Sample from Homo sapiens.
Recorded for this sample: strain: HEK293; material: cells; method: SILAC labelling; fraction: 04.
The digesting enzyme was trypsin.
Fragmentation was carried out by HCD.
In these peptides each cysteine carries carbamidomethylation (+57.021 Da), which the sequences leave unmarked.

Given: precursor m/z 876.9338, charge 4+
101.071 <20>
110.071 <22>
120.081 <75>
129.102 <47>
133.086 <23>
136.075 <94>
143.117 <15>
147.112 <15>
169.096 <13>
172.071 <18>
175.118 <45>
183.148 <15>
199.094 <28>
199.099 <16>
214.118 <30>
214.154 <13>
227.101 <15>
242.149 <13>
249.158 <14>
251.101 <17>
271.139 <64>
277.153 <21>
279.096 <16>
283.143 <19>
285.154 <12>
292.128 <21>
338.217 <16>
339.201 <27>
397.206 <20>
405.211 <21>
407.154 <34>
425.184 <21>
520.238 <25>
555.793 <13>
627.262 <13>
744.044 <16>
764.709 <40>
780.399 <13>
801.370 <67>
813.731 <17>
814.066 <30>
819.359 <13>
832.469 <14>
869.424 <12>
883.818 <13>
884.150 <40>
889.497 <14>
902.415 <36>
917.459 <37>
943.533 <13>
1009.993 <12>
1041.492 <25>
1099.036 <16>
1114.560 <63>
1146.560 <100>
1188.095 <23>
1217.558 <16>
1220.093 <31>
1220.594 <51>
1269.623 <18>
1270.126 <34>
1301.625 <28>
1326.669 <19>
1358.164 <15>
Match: VNGIDYQLYFPITQDREQLM(+15.99)FPFHFVDR
Assignment confidence: 90%
Alternative assignments: none
Modified residues: oxidation on M20; Elemental formula: C163H234N40O45S; Monoisotopic mass: 3503.6972 Da; Protein: Small ribosomal subunit protein uS9m (MRPS9, P82933); Residues: 295-322; Species: Homo sapiens; Residues whose order the peaks leave open: V1-N2, I4-Q7, P11-I12, T13-D15, R16-F21, P22-D27
Labelled peaks:
101.071 <20> = Imm-Q
110.071 <22> = Imm-H
120.081 <75> = Imm-F
129.102 <47> = n/a
133.086 <23> = n/a
136.075 <94> = Imm-Y
143.117 <15> = n/a
147.112 <15> = n/a
169.096 <13> = n/a
172.071 <18> = n/a
175.118 <45> = y1
183.148 <15> = n/a
199.094 <28> = n/a
199.099 <16> = n/a
214.118 <30> = b2
214.154 <13> = n/a
227.101 <15> = n/a
242.149 <13> = n/a
249.158 <14> = n/a
251.101 <17> = n/a
271.139 <64> = b3
277.153 <21> = n/a
279.096 <16> = n/a
283.143 <19> = n/a
285.154 <12> = internal NGI
292.128 <21> = n/a
338.217 <16> = n/a
339.201 <27> = n/a
397.206 <20> = n/a
405.211 <21> = internal YQL
407.154 <34> = internal DYQ
425.184 <21> = n/a
520.238 <25> = internal IDYQ
555.793 <13> = n/a
627.262 <13> = n/a
744.044 <16> = n/a
764.709 <40> = y18(3+)
780.399 <13> = n/a
801.370 <67> = n/a
813.731 <17> = y19(3+)
814.066 <30> = y19(3+) iso1
819.359 <13> = n/a
832.469 <14> = n/a
869.424 <12> = y13(2+)
883.818 <13> = n/a
884.150 <40> = n/a
889.497 <14> = n/a
902.415 <36> = n/a
917.459 <37> = y7
943.533 <13> = n/a
1009.993 <12> = n/a
1041.492 <25> = y16(2+)
1099.036 <16> = n/a
1114.560 <63> = y18-64(2+)
1146.560 <100> = y18(2+)
1188.095 <23> = y19-64(2+)
1217.558 <16> = n/a
1220.093 <31> = y19(2+)
1220.594 <51> = y19(2+) iso1
1269.623 <18> = y20-64(2+)
1270.126 <34> = y20-64(2+) iso1
1301.625 <28> = y20(2+)
1326.669 <19> = n/a
1358.164 <15> = y21(2+)